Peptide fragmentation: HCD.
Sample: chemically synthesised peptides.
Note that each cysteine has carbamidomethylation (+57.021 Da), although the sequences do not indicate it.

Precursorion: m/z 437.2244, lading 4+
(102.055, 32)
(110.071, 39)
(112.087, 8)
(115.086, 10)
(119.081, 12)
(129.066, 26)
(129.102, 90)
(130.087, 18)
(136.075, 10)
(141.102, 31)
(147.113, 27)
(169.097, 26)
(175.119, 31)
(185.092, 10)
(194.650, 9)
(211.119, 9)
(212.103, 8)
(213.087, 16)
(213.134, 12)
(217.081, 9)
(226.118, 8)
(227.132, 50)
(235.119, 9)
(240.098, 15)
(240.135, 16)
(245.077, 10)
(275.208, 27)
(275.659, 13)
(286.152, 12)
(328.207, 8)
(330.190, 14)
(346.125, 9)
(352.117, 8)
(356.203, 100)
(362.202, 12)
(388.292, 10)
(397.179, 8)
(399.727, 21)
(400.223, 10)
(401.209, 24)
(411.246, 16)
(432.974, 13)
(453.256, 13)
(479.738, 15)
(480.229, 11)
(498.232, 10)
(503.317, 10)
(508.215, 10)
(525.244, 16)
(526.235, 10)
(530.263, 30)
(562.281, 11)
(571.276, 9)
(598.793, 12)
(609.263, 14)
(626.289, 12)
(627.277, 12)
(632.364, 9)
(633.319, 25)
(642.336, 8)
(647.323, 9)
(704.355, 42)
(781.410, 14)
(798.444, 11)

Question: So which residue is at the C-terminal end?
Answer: Arginine [R].

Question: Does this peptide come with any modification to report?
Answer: No, none.

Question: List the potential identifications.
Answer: ARAGPPHTCPLCPRR (99%)

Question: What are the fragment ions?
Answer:
110.07 immonium H
112.09 immonium R-NH3
175.12 y1
211.12 b2-NH3
226.12 AGP internal
227.13 b5²⁺
275.66 b6²⁺
328.21 a4
356.20 b4
399.73 y6²⁺
411.25 y3-NH3
453.26 b5
479.74 y7²⁺
530.26 y8²⁺
571.28 y4-NH3
598.79 y9²⁺
647.32 y10²⁺
781.41 y6-NH3
798.44 y6